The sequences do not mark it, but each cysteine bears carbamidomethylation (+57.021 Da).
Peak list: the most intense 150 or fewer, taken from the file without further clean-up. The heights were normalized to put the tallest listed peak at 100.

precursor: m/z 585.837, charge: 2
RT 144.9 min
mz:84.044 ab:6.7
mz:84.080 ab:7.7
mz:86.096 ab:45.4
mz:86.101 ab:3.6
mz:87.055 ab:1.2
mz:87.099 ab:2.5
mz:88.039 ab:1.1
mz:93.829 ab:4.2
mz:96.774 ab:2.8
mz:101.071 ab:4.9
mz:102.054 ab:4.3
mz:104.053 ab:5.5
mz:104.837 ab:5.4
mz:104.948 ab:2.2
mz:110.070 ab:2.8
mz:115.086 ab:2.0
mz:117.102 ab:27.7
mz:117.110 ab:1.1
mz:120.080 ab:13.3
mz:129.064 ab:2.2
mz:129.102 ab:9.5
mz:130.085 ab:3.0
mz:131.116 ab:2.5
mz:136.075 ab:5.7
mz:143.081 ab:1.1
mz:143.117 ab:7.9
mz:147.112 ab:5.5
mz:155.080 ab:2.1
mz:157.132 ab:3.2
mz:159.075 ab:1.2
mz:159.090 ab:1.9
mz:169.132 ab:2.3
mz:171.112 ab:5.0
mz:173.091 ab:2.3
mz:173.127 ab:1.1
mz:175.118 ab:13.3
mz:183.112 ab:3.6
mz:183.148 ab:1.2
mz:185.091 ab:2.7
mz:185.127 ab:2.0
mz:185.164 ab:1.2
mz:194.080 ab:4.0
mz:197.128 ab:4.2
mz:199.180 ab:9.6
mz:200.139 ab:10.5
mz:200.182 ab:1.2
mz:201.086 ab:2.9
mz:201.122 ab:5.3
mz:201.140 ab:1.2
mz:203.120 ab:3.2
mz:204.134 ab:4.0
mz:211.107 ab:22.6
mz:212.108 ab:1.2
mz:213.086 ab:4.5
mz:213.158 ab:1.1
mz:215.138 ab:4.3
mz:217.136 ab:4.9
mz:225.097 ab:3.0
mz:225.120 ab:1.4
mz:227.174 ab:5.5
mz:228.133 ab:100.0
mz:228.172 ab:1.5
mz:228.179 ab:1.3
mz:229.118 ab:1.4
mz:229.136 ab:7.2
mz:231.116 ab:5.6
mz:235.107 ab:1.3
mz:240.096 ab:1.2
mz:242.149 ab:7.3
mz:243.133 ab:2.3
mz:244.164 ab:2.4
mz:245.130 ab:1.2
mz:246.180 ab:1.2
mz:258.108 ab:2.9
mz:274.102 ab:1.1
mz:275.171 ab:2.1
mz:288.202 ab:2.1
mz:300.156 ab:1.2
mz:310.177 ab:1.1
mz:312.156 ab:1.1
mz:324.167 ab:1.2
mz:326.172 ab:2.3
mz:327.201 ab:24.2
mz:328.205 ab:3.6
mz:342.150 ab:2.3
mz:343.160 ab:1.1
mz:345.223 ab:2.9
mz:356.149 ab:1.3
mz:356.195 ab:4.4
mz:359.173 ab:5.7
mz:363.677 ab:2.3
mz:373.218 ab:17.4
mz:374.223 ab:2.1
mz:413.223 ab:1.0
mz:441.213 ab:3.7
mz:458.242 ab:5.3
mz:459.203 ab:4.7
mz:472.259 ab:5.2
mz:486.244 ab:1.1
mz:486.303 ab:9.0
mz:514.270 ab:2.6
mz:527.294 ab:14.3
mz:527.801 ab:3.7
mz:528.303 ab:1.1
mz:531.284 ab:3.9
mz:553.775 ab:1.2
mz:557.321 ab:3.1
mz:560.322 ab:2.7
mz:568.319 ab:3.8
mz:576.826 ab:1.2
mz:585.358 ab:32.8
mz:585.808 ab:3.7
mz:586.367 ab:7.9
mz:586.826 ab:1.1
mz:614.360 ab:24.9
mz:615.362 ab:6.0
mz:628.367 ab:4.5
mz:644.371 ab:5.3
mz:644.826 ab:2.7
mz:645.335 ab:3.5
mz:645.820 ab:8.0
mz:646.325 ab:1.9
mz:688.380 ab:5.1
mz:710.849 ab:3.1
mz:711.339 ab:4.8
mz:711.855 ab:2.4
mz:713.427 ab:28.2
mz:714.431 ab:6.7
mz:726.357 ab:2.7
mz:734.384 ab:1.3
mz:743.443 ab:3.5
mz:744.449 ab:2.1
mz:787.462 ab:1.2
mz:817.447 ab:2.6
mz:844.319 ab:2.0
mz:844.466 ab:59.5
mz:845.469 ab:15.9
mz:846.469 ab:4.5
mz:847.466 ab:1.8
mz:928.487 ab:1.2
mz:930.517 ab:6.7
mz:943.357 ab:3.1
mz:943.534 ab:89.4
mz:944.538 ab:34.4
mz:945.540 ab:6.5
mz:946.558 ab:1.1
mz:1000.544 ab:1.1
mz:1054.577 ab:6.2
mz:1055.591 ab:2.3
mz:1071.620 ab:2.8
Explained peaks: 228.133 b_2, 943.534 y_8, 844.466 y_7, 86.096 Imm-L/I, 944.538 y_8 M+1, 713.427 y_6, 614.360 y_5, 327.201 b_3, 211.107 b_2-NH3, 373.218 y_3, 845.469 y_7 M+1, 527.294 y_9-H2O 2+, 175.118 y_1, 200.139 a_2, 486.303 y_4, 242.149 internal QL, 714.431 y_6 M+1, 84.044 Imm-Q-NH3, 945.540 y_8 M+2, 615.362 y_5 M+1, 359.173 internal QVM, 231.116 internal VM, 104.053 Imm-M, 458.242 b_4, 472.259 internal MVQL, 101.071 Imm-Q, 846.469 y_7 M+2, 356.195 y_3-NH3, 527.801 y_9-H2O 2+ M+1, 441.213 b_4-NH3, 328.205 b_3 M+1, 203.120 internal VM-CO, 87.099 Imm-L/I M+1, 374.223 y_3 M+1, 847.466 y_7 M+3, 212.108 b_2-NH3 M+1, 576.826 p-H2O 2+, 528.303 y_9-H2O 2+ M+2, 310.177 b_3-NH3
What it could be:
1. VQVMVQLPTR 0.99
Formula: C51H91N15O14S | Theoretical neutral mass: 1169.6591 Da | Matched intensity: 60% | Neutral mass: 1169.659 Da | Order not shown by the fragments: V1-Q2, P8-T9

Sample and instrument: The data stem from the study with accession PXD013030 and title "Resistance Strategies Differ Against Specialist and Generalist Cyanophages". Sample conditions: organism: Synechococcus; treatment: cyanophage infection. Protease: trypsin. MS instrument: Q Exactive | fragmentation: HCD.